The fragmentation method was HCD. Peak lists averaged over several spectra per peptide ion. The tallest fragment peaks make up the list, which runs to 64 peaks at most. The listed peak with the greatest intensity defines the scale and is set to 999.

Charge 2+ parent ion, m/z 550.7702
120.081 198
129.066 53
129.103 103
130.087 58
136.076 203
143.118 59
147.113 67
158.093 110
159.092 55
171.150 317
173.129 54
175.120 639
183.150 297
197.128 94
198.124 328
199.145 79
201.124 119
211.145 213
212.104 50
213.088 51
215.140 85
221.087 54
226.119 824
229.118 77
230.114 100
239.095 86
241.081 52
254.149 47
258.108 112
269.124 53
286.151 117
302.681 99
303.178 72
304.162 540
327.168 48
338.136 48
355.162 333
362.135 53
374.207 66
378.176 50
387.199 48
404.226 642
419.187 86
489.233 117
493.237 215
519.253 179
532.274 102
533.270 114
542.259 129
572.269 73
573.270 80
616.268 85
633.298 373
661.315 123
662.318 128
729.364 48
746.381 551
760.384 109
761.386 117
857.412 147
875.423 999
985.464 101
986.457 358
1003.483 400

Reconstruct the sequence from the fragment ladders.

Precursor m/z 550.7702 at 2+ works out to 1099.526 Da neutral mass.

y series, read from the C-terminus, beginning at water plus a proton (19.018):
y1 175.120: +156.102 = R
y2 303.178: +128.058 = Q
y3 404.226: +101.048 = T
y4 519.253: +115.027 = D
y5 633.298: +114.045 = N
y6 746.381: +113.083 = L/I
y7 875.423: +129.042 = E
y8 1003.483: +128.060 = Q
From the final y ion to the whole peptide (MH+): 97.05 = P

b series from the N-terminal end, starting value H+ (1.007):
b2 226.119: +225.112 = a gap that may be P + Q (this step gives no order)
b3 355.162: +129.043 = E

We match the spectrum to PQELNDTQR, calculated mass 1099.526 Da. Caveat: nothing in these steps tells L from I.

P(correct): 0.99
Peaks accounted for: y1 +R 175.120, y2 +Q 303.178, y3 +T 404.226, y4 +D 519.253, y5 +N 633.298, y6 +L 746.381, y7 +E 875.423, y8 +Q 1003.483, b2 +PQ 226.119, b3 +E 355.162, y1-NH3 158.093, y2-NH3 286.151, y3-NH3 387.199, y5-NH3 616.268, y7-H2O 857.412, y8-H2O 985.464, y8-NH3 986.457, y8-H2O++ 493.237, b3-NH3 338.136, a2 198.124, a3 327.168, parent-NH3++ 542.259, internal TQ-H2O 212.104, internal TQ 230.114, internal QE 258.108